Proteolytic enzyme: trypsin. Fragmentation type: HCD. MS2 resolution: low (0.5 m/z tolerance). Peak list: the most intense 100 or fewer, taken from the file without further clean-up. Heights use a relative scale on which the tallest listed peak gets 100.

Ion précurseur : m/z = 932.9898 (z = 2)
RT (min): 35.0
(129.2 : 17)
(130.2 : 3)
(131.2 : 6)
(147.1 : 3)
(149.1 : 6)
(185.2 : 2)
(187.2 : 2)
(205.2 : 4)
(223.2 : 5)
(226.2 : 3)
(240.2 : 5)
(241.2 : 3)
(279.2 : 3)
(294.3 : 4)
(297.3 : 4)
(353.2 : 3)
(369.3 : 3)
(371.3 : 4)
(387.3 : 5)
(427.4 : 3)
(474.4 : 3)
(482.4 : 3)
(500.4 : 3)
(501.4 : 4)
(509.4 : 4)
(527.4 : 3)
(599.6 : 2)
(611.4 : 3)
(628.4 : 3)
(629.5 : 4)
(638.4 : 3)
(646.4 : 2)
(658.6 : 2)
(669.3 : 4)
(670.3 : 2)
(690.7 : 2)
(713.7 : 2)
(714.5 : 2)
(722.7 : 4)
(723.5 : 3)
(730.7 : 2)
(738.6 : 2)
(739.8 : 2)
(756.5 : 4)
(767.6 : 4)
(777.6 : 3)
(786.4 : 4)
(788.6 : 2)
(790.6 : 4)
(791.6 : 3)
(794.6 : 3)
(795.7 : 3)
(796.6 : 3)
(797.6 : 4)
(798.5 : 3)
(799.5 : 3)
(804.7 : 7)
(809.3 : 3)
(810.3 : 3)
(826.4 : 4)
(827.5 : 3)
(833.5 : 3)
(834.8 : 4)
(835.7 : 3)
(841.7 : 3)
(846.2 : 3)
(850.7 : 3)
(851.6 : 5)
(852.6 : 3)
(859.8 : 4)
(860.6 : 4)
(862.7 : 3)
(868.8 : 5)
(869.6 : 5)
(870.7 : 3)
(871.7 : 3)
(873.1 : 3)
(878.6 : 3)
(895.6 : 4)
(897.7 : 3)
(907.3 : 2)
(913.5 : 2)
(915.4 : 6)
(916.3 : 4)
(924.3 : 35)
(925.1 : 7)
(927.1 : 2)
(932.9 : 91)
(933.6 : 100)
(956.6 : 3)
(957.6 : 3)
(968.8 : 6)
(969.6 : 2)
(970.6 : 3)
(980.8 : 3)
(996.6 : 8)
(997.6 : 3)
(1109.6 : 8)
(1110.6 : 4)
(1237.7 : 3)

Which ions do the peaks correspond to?
y1 +K	147.1
y2 +F	294.3
y4 +TN	509.4
y5 +E	638.4
y7 +QE	895.6
y8 +T	996.6
y9 +L	1109.6
y10 +K	1237.7
y13^2 +ELQ	804.7
y14^2 +K	868.8
b3 +EKE	387.3
b4 +L	500.4
b5 +Q	628.4
b6 +K	756.5
b8 +LT	970.6
y1-18	129.2
b2-18	240.2
b3-18	369.3
b4-18	482.4
b5-17	611.4
b6-18	738.6
b7-18	851.6
precursor-18^2	924.3
y8+i	997.6
y9+i	1110.6

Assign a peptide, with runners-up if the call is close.
EKELQKLTQEETNFK
Posterior probability: 99%
Also possible: -

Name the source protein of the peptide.
Structural maintenance of chromosomes protein 4 (SMC4, Q9NTJ3), residues 559 to 573.